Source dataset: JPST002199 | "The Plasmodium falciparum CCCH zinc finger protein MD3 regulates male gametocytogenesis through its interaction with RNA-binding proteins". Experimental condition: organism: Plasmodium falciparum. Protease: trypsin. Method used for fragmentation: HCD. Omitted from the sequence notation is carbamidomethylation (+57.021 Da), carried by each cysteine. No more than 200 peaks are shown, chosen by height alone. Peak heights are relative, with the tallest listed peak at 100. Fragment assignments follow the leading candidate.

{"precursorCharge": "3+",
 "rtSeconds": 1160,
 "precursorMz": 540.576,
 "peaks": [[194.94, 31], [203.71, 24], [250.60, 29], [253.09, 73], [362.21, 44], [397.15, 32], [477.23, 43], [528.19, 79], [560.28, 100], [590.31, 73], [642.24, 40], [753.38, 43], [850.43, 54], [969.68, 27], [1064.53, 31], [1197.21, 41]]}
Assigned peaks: 362.21 y3 +SQK | 477.23 y4 +D | 590.31 y5 +I | 753.38 y6 +Y | 850.43 y7 +P | 253.09 b2 +DH | 397.15 b4 +SG | 528.19 b5 +M | 642.24 b6 +N
Candidate: DHSGMNQPYIDSQK
Assignment confidence: 0.99
Calculated monoisotopic mass: 1618.7046 Da; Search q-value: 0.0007; Precursor neutral mass: 1618.706 Da